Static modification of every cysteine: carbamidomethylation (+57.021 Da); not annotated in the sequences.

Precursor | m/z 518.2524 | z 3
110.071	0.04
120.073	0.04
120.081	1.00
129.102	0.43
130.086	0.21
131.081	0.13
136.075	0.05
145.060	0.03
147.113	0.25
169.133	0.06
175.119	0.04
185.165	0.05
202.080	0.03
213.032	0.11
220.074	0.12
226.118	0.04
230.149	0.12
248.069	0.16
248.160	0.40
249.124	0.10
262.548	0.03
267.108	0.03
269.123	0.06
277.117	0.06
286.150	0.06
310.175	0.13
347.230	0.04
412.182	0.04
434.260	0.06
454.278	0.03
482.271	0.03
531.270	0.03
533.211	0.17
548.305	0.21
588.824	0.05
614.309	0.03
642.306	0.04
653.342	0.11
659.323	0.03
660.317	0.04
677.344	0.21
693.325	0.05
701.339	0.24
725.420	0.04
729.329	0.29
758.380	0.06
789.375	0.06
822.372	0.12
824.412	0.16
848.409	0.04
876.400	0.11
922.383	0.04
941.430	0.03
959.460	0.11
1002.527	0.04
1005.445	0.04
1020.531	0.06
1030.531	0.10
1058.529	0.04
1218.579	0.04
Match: SCERPVFENSVTK, 0.99
Formula: C65H105N19O23S | Share of listed intensity explained: 74% | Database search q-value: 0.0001 | Order not fixed by the main ion series: S1-C2, P5-V6
Interpreted peaks: 120.08 is immonium F; 129.10 is y1-H2O; 248.16 is y2; 729.33 is b6; 147.11 is y1; 701.34 is a6; 677.34 is y6; 548.31 is y5; 130.09 is y1-NH3; 533.21 is b4; 248.07 is b2; 824.41 is y7; 220.07 is a2; 230.15 is y2-H2O; 653.34 is y11++; 876.40 is b7; 249.12 is internal FE-CO; 277.12 is internal FE; 434.26 is y4; 286.15 is internal ER; 1020.53 is y9; 588.82 is y10++; 1005.45 is b8; 347.23 is y3; 848.41 is a7; 1002.53 is y9-H2O; 660.32 is y6-NH3; 482.27 is internal ERPV; 202.08 is internal NS; 267.11 is b4++

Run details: Enzymatic digestion was performed using trypsin. The peptides were measured on Q Exactive Plus.